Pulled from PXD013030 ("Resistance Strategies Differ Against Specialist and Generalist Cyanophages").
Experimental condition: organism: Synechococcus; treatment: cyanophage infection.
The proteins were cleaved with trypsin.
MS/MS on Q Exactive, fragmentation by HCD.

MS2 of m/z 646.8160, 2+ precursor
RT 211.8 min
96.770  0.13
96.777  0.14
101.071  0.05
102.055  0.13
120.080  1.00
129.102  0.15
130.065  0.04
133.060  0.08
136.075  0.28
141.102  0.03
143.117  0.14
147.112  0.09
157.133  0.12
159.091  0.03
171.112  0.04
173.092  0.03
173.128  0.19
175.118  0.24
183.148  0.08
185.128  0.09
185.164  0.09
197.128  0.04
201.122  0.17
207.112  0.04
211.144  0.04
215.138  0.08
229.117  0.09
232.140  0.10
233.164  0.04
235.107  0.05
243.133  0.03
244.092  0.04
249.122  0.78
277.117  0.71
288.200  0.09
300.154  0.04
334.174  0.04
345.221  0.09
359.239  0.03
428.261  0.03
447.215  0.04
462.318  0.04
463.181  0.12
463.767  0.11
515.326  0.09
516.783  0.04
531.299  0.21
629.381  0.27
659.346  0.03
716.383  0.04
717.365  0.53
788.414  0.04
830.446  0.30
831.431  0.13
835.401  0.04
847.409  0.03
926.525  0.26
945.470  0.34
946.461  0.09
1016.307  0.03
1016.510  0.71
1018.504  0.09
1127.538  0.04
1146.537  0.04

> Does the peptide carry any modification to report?
Negative.

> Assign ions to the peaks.
y(1) at 175.118; y(2) at 232.140; y(3) at 345.221; y(4) at 531.299; y(6) at 717.365; y(7) at 830.446; y(8) at 945.470; y(9) at 1016.510; b(2) at 277.117; b(4) at 463.181; y(10)-H2O at 1127.538; a(2) at 249.122; internal LG-CO at 143.117; internal LA-CO at 157.133; internal LG at 171.112; internal LA at 185.128; internal DL-CO at 201.122; internal DL at 229.117; internal ADL at 300.154; E immonium at 102.055; F immonium at 120.080; W immonium at 159.091

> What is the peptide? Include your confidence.
FEADLADWLGR
Confidence in the match: confident

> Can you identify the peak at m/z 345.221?
The signal at m/z 345.221 corresponds to y(3), namely the last 3 residues (LGR), charge 1+.